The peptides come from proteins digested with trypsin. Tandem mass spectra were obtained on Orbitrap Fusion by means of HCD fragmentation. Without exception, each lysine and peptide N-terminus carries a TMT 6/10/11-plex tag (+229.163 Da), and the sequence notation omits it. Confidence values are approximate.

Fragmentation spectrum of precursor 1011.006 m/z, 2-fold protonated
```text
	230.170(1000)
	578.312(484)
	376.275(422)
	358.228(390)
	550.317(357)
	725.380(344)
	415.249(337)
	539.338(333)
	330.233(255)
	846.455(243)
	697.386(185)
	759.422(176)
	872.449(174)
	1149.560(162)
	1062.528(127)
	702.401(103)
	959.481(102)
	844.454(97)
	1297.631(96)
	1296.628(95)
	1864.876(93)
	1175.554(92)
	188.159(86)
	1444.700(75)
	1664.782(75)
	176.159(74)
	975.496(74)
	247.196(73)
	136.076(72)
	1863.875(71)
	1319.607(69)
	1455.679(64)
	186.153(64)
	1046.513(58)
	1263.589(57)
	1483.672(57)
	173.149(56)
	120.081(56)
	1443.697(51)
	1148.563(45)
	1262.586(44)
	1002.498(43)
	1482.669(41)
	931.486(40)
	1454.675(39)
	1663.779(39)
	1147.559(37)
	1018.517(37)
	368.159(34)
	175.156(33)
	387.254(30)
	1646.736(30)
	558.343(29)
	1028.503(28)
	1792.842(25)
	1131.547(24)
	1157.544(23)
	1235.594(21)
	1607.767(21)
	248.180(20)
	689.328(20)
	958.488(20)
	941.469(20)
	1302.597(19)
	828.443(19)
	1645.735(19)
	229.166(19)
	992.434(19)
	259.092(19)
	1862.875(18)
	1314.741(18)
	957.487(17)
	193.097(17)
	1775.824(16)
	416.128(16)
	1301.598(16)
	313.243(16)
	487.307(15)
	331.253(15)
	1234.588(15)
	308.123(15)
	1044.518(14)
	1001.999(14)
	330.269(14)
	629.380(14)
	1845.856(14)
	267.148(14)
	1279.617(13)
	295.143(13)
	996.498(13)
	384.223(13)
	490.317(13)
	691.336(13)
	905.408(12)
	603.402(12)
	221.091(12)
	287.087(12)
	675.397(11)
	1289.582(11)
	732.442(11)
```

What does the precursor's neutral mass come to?
It comes to 2019.997 Da, via (m/z − 1.00728) × 2.

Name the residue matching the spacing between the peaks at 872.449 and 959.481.
With a residue mass of 87.032, serine (S) matches the gap of 87.032.

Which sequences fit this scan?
{"QGYFFSSESGYYK": "99%"}

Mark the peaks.
whole tag = 230.170; b3 = 578.312; y1 = 376.275; b1 = 358.228; a3 = 550.317; b4 = 725.380; b2 = 415.249; y2 = 539.338; a1 = 330.233; y5 = 846.455; a4 = 697.386; y4 = 759.422; b5 = 872.449; y8 = 1149.560; y7 = 1062.528; y3 = 702.401; b6 = 959.481; a5 = 844.454; y9 isotope = 1297.631; y9 = 1296.628; b8 = 1175.554; y10 isotope = 1444.700; y12 isotope = 1664.782; y6 = 975.496; imm. Y = 136.076; b10 = 1319.607; a11 isotope = 1455.679; b7 = 1046.513; b9 isotope = 1263.589; b11 isotope = 1483.672; imm. F = 120.081; y10 = 1443.697; a8 isotope = 1148.563; b9 = 1262.586; precursor-NH3++ = 1002.498; b11 = 1482.669; a6 = 931.486; a11 = 1454.675; y12 = 1663.779; a8 = 1147.559; a7 = 1018.517; int(GYF) = 368.159; a2 = 387.254; b12 isotope = 1646.736; b7-H2O = 1028.503; y8-H2O = 1131.547; b8-H2O = 1157.544; a9 isotope = 1235.594; y6-H2O isotope = 958.488; b6-H2O = 941.469; b10-H2O isotope = 1302.597; y5-H2O = 828.443; b12 = 1645.735; y6-H2O = 957.487; int(GY-CO) = 193.097; b10-H2O = 1301.598; a9 = 1234.588; int(SGY) = 308.123; y7-H2O = 1044.518; precursor-H2O++ = 1001.999; int(FF-CO) = 267.148; int(FF) = 295.143; int(GY) = 221.091

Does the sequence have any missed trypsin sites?
Zero.

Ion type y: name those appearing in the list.
y1, y2, y3, y4, y5, y6, y7, y8, y9, y10 and y12.